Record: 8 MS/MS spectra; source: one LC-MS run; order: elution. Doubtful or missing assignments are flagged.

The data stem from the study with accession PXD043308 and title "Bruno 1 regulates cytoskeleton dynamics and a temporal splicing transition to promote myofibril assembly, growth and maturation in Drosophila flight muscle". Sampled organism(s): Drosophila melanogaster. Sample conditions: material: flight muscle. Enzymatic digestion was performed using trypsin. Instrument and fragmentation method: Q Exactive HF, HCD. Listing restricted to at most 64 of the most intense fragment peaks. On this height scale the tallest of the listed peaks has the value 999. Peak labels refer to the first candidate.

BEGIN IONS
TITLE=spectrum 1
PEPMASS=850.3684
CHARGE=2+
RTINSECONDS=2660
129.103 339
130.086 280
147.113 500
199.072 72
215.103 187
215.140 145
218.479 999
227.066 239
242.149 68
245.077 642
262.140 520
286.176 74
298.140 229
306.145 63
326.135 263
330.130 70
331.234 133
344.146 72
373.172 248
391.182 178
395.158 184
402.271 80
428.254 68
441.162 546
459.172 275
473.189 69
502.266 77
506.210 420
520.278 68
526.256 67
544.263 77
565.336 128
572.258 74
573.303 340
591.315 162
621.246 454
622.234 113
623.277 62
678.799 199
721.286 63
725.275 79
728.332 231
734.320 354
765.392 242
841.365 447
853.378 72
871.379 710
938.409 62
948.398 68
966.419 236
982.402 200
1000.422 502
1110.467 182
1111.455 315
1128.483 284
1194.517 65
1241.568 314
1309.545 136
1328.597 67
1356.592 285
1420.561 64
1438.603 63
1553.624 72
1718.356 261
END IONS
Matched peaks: none
Proposed peptide: unassigned

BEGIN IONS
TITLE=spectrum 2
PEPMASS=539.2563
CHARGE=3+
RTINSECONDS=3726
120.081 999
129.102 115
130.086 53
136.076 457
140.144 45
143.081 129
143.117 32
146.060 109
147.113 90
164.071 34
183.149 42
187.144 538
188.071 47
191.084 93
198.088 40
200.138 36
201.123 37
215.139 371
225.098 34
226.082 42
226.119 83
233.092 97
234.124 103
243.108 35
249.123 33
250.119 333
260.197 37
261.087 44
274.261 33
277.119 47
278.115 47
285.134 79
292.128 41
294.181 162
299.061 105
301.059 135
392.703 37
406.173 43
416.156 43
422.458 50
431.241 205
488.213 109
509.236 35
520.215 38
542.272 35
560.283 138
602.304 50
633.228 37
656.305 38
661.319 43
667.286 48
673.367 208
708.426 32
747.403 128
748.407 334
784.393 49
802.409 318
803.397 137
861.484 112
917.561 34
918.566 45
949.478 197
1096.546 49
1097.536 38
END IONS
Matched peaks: Imm-F at 120.081 | y1-H2O+ at 129.102 | y1-NH3+ at 130.086 | Imm-Y at 136.076 | y1+ at 147.113 | internal QN at 243.108 | internal FE-CO at 249.123 | a2+ at 250.119 | b2-NH3+ at 261.087 | internal FE at 277.119 | b2+ at 278.115 | internal HF at 285.134 | internal YQ at 292.128 | y2+ at 294.181 | y6-H2O++ at 392.703 | b3+ at 406.173 | y3+ at 431.241 | internal ELEH at 509.236 | b4+ at 520.215 | y4-H2O+ at 542.272 | y4+ at 560.283 | y10-NH3++ at 661.319 | b5+ at 667.286 | y5+ at 673.367 | y6-H2O+ at 784.393 | y6+ at 802.409 | y7+ at 949.478 | y8+ at 1096.546
Proposed peptide: NYQNFFELEHFK, probability 0.99

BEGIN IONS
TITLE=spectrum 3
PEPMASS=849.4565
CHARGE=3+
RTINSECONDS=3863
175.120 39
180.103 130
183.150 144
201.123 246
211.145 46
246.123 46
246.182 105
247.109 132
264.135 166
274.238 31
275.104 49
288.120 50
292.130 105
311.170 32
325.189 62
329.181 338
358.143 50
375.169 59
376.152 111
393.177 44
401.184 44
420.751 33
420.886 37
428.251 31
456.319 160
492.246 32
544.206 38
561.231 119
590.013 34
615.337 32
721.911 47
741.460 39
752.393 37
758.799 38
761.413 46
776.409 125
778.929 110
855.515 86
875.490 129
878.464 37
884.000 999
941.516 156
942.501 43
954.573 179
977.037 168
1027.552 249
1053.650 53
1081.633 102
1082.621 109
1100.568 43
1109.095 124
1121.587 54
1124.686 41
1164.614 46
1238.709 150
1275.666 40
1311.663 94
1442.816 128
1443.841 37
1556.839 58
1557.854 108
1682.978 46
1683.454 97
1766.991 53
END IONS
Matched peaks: internal PI-CO at 183.150 | b2+ at 201.123 | internal PI at 211.145 | y2+ at 246.182 | internal QY-CO at 264.135 | internal TAD at 288.120 | internal QY at 292.130 | b3-H2O+ at 311.170 | internal PIN at 325.189 | b3+ at 329.181 | internal QYT-H2O at 375.169 | internal QYT at 393.177 | y7++ at 428.251 | y4+ at 456.319 | b4+ at 492.246 | y13++ at 721.911 | y6+ at 741.460 | y14++ at 778.929 | y7+ at 855.515 | y16-NH3++ at 875.490 | y16++ at 884.000 | y17++ at 941.516 | y8+ at 954.573 | y18++ at 977.037 | y19++ at 1027.552 | y9+ at 1053.650 | y20-NH3++ at 1100.568 | y20++ at 1109.095 | y10+ at 1124.686 | y21-NH3++ at 1164.614 | y11+ at 1238.709 | y13+ at 1442.816 | y14+ at 1556.839 | y14+ iso1 at 1557.854 | y16+ at 1766.991
Proposed peptide: TVQYTADPINGFNAVVNREPLVK as its M+1 isotope, probability 0.99

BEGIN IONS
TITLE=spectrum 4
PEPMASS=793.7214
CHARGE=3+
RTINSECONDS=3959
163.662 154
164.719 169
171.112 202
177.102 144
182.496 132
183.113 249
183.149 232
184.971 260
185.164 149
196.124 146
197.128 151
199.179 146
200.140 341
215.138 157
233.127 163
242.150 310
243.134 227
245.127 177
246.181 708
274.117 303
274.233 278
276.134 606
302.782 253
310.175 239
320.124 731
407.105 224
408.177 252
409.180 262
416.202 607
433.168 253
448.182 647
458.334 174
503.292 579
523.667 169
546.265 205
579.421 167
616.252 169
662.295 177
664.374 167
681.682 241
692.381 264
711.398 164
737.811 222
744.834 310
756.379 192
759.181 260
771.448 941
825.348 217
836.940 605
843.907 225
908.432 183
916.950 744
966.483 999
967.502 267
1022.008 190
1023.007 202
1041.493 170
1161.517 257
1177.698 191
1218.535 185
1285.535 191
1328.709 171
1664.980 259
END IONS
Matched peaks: y2+ at 246.181 | b3+ at 320.124 | internal C[+57.0215]MD at 407.105 | b4+ at 448.182 | y4+ at 458.334 | y11++ at 664.374 | y14++ at 836.940 | y15-NH3++ at 908.432 | y15++ at 916.950 | y16++ at 966.483 | y17-NH3++ at 1022.008
Proposed peptide: DGFQVC[+57.0215]MDVSHFK[+57.0215]PSELVVK, probability 0.30; or DGFQVC[+57.0215]MDVSH[+57.0215]FKPSELVVK, probability 0.10
Same sequence; the site is what is uncertain.

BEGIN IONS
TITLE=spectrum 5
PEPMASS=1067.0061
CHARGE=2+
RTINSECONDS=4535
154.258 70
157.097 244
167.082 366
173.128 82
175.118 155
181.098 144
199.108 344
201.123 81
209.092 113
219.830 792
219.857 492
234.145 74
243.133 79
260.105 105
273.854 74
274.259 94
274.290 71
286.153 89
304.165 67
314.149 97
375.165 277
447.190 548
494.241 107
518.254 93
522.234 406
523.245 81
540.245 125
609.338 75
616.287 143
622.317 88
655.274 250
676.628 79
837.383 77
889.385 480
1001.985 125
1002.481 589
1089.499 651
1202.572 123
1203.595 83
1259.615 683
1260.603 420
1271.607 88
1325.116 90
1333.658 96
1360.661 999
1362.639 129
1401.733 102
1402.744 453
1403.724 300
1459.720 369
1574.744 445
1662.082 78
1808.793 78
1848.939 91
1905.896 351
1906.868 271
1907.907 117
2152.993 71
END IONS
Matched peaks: internal VT-CO at 173.128 | y1+ at 175.118 | a2+ at 199.108 | internal VT at 201.123 | b2-H2O+ at 209.092 | b5-H2O+ at 540.245 | y4+ at 616.287 | b6-H2O+ at 655.274 | y7+ at 889.385 | y18++ at 1001.985 | y18++ iso1 at 1002.481 | y9+ at 1089.499 | y10+ at 1202.572 | y11+ at 1259.615 | y12+ at 1360.661 | y13+ at 1459.720 | y14+ at 1574.744 | y17+ at 1905.896
Proposed peptide: EPPSFDVTGLSLGSEYMFR as its M+1 isotope, probability 0.99

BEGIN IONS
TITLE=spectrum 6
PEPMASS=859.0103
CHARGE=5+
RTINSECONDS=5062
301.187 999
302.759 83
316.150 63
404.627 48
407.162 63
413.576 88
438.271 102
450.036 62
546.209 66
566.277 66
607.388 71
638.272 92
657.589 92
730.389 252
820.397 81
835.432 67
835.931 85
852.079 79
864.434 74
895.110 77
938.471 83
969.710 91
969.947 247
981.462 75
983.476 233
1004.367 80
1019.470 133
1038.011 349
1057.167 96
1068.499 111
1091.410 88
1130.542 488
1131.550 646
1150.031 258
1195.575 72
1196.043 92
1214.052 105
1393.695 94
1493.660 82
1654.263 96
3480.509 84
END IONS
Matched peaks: y3+ at 301.187 | b9++ at 546.209 | b11++ at 638.272 | y14++ at 835.432 | y14++ iso1 at 835.931 | b27+++ at 981.462 | y8+ at 983.476 | b8+ at 1004.367 | b9+ at 1091.410 | b13+ at 1493.660
Proposed peptide: YC[+57.0215]DEHDLASIAAFIGHGIGSYFHGPPEILHYYNEIPGK as its M+3 isotope, probability 0.45; or YC[+57.0215]DEHDLASIAAFIGHGIGSYFHGPPEILHYYN[+0.9840]EIPGK as its M+2 isotope, probability 0.15
The extra dalton could be deamidation or an isotope peak.

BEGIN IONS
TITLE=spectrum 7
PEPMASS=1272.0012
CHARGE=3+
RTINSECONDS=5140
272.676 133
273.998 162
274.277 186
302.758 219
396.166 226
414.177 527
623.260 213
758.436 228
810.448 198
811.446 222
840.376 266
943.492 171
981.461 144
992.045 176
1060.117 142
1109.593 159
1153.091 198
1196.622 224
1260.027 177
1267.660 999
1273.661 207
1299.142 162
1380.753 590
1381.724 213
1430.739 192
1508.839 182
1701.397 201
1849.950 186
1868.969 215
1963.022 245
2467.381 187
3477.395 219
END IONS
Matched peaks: b3-H2O+ at 396.166 | b3+ at 414.177 | y6+ at 810.448 | y6+ iso1 at 811.446 | y9+ at 1109.593 | b21++ at 1153.091 | y10+ at 1196.622 | y11+ at 1267.660 | b23++ at 1273.661 | y12+ at 1380.753 | y13+ at 1508.839 | y16+ at 1849.950
Proposed peptide: FEHPTIRPLSISGQLN[+0.9840]GDVNQQIASAEVIFDIFR as its M+1 isotope, probability 0.35; or FEHPTIRPLSISGQLNGDVNQQIASAEVIFDIFR as its M+2 isotope, probability 0.15; or FEHPTIRPLSISGQLNGDVN[+0.9840]QQIASAEVIFDIFR as its M+1 isotope, probability 0.05
The extra dalton could be deamidation or an isotope peak.

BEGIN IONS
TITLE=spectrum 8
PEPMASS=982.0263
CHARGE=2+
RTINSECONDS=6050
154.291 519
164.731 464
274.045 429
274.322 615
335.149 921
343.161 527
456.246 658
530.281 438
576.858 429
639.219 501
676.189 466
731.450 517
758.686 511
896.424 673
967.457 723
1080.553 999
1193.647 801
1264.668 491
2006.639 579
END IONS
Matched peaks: y2+ at 335.149 | b5+ at 456.246 | y7+ at 896.424 | y8+ at 967.457 | y9+ at 1080.553 | y10+ at 1193.647 | y11+ at 1264.668
Proposed peptide: ALGDVLEALIAAVYLDC[+57.0215]R as its M+1 isotope, probability 0.90